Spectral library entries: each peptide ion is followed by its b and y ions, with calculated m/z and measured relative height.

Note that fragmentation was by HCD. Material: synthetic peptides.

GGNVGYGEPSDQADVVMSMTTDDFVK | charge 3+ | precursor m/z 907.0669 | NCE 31
mz:115.050 int:1151 = b2; mz:147.113 int:5122 = y1; mz:197.128 int:1002 = y3++; mz:229.093 int:4709 = b3
mz:246.181 int:2832 = y2; mz:312.155 int:453 = y5++; mz:328.162 int:2512 = b4; mz:385.183 int:2388 = b5
mz:393.250 int:1807 = y3; mz:478.723 int:222 = y8++; mz:508.277 int:3818 = y4; mz:522.239 int:295 = y9++
mz:548.246 int:2710 = b6; mz:605.268 int:419 = b7; mz:623.304 int:1644 = y5; mz:637.294 int:114 = y11++
mz:724.351 int:3850 = y6; mz:734.310 int:4333 = b8; mz:825.399 int:10000 = y7; mz:831.363 int:347 = b9
mz:918.395 int:61 = b10; mz:956.439 int:3494 = y8; mz:993.445 int:437 = y18++; mz:1033.422 int:233 = b11
mz:1043.471 int:9561 = y9; mz:1086.477 int:315 = y20++; mz:1161.481 int:1165 = b12; mz:1174.512 int:9404 = y10
mz:1232.518 int:390 = b13; mz:1273.580 int:3528 = y11; mz:1303.075 int:198 = y24++; mz:1347.545 int:2581 = b14
mz:1372.649 int:177 = y12; mz:1446.613 int:1908 = b15; mz:1487.676 int:347 = y13; mz:1558.713 int:704 = y14
mz:1686.771 int:32 = y15; mz:1888.830 int:116 = y17

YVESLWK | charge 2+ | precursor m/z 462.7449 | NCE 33
mz:147.113 int:3635 = y1; mz:263.139 int:2416 = b2; mz:333.192 int:10000 = y2; mz:446.276 int:1748 = y3
mz:533.308 int:3662 = y4; mz:662.351 int:8647 = y5; mz:761.419 int:3472 = y6

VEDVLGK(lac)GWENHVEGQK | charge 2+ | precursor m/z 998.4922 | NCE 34
mz:147.113 int:1460 = y1; mz:229.118 int:1760 = b2; mz:332.193 int:1256 = y3; mz:344.145 int:10000 = b3
mz:443.214 int:3013 = b4; mz:461.235 int:1422 = y4; mz:697.363 int:1353 = y6; mz:811.406 int:1088 = y7
mz:1126.528 int:1165 = y9; mz:1183.549 int:3887 = y10; mz:1440.687 int:2798 = y12; mz:1553.771 int:1792 = y13